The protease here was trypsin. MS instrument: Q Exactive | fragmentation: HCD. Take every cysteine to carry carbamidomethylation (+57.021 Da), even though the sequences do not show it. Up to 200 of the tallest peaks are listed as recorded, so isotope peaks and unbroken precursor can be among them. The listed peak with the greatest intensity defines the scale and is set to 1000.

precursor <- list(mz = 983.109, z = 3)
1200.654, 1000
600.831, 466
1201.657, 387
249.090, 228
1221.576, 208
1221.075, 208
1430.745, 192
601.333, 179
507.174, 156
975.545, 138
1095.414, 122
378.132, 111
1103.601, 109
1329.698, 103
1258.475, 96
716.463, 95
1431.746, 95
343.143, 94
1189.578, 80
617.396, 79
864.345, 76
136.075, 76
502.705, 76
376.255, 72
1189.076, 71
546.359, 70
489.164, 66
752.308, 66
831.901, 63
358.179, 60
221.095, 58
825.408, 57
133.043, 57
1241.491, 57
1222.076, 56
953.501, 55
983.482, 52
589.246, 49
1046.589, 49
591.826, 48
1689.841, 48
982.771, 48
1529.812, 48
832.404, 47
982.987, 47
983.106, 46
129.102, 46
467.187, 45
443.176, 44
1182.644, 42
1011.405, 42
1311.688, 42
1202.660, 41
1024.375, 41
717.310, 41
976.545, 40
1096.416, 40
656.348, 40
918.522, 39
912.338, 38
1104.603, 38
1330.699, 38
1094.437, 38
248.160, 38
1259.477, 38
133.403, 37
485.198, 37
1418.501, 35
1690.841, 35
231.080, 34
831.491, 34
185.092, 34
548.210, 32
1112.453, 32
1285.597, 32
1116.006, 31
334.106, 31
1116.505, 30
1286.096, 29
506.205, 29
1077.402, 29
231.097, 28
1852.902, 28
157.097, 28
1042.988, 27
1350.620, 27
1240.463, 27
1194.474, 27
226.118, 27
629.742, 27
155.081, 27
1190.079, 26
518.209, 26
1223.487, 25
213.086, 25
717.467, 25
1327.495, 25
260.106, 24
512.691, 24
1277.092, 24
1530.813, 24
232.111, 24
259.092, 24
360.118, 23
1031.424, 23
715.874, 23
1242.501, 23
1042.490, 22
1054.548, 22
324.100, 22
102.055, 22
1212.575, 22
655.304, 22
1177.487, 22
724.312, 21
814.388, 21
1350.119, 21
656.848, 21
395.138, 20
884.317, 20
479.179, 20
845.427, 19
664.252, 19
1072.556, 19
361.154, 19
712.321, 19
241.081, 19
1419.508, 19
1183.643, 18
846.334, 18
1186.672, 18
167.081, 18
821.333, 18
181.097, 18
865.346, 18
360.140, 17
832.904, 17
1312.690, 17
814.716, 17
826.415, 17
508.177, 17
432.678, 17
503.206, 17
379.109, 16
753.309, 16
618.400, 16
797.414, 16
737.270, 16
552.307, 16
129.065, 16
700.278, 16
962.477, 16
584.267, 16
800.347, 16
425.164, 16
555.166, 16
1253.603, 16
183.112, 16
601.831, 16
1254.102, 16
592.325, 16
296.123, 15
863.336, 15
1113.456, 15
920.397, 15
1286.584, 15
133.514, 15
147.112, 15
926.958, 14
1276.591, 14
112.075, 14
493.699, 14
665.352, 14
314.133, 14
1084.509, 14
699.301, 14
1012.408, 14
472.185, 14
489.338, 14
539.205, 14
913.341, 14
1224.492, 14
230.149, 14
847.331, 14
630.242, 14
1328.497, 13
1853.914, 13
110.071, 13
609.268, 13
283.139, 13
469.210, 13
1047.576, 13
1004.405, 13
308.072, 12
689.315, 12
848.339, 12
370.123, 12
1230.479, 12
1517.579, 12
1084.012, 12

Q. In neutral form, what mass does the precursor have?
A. 2946.305 Da, which is the difference m/z − 1.00728 multiplied by 3.

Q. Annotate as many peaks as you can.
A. y1 +K (147.112) | y2 +T (248.160) | y3 +K (376.255) | y4 +I (489.338) | y5 +G (546.359) | y6 +A (617.396) | y7 +V (716.463) | y8 +D (831.491) | y9 +S (918.522) | y10 +G (975.545) | y11 +A (1046.589) | y12 +G (1103.601) | y12^2 (552.307) | y13 +P (1200.654) | y13^2 (600.831) | y14 +E (1329.698) | y14^2 (665.352) | y15 +T (1430.745) | y15^2 (715.874) | y16 +V (1529.812) | y17 +C (1689.841) | y17^2 (845.427) | y18 +Y (1852.902) | y18^2 (926.958) | y19^2 +A (962.477) | y20^2 +C (1042.490) | y21^2 +M[+15.9949] (1116.006) | y23^2 +PL (1221.075) | y24^2 +E (1285.597) | y25^2 +E (1350.119) | b2 +M[+15.9949]T (249.090) | b3 +E (378.132) | b4 +E (507.174) | b6 +PL (717.310) | b7 +M[+15.9949] (864.345) | b8 +C (1024.375) | b9 +A (1095.414) | b10 +Y (1258.475) | b11 +C (1418.501) | b12 +V (1517.579) | y1-H2O (129.102) | y2-H2O (230.149) | y13-H2O (1182.644) | y13-H2O^2 (591.826) | y14-H2O (1311.688) | y14-H2O^2 (656.348) | y21-CH4SO^2 (1084.012) | y23-CH4SO^2 (1189.076) | y24-CH4SO^2 (1253.603) | y24-H2O^2 (1276.591) | b2-CH4SO (185.092) | b2-H2O (231.080) | b3-CH4SO (314.133) | b3-H2O (360.118) | b4-CH4SO (443.176) | b4-H2O (489.164) | b6-H2O (699.301) | b7-CH4SO (800.347) | b7-H2O (846.334) | b9-H2O (1077.402) | b10-CH4SO (1194.474) | b10-H2O (1240.463) | a2 (221.095) | a4 (479.179) | a6 (689.315) | a10 (1230.479) | parent^3 (983.106) | internal-GA (129.065) | internal-PG (155.081) | internal-TE-H2O (213.086) | internal-PGA (226.118) | internal-TE (231.097) | internal-CV-CO (232.111) | internal-EE-H2O (241.081) | internal-EE (259.092) | internal-CV (260.106) | internal-PGAG (283.139) | internal-M[+15.9949]C (308.072) | internal-YC (324.100) | internal-CVT-H2O (343.143) | internal-PLM[+15.9949] (358.179) | internal-TEE (360.140) | internal-CVT (361.154) | internal-M[+15.9949]CA (379.109) | internal-CAY (395.138) | internal-PGAGSD (485.198) | internal-PLM[+15.9949]C (518.209) | internal-CAYC (555.166) | internal-PLM[+15.9949]CA (589.246) | internal-PLM[+15.9949]CAY (752.308) | imm(E) (102.055) | imm(C(cam)) (133.043) | imm(Y) (136.075) | b4 isotope (508.177) | y13-H2O^2 isotope (592.325) | y13^2 isotope (601.333) | y13^2 2nd isotope (601.831) | y6 isotope (618.400) | y14-H2O^2 isotope (656.848) | y7 isotope (717.467) | internal-PLM[+15.9949]CAY isotope (753.309) | b7-H2O isotope (847.331) | b7-H2O 2nd isotope (848.339) | b7 isotope (865.346) | y10 isotope (976.545) | y20^2 isotope (1042.988) | y21-CH4SO^2 isotope (1084.509) | b9 isotope (1096.416) | y12 isotope (1104.603) | y21^2 isotope (1116.505) | y13-H2O isotope (1183.643) | y23-CH4SO^2 isotope (1189.578) | y23-CH4SO^2 2nd isotope (1190.079) | y13 isotope (1201.657) | y13 2nd isotope (1202.660) | y23^2 isotope (1221.576) | y23^2 2nd isotope (1222.076) | y24-CH4SO^2 isotope (1254.102) | b10 isotope (1259.477) | y24-H2O^2 isotope (1277.092) | y24^2 isotope (1286.096) | y14-H2O isotope (1312.690) | y14 isotope (1330.699) | y25^2 isotope (1350.620) | b11 isotope (1419.508) | y15 isotope (1431.746) | y16 isotope (1530.813) | y17 isotope (1690.841) | y18 isotope (1853.914)

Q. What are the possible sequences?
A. M[+15.9949]TEEPLM[+15.9949]CAYCVTEPGAGSDVAGIKTK, 99%

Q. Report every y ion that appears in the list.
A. y1, y2, y3, y4, y5, y6, y7, y8, y9, y10, y11, y12, y13, y14, y15, y16, y17, y18, y19, y20, y21, y23, y24 and y25.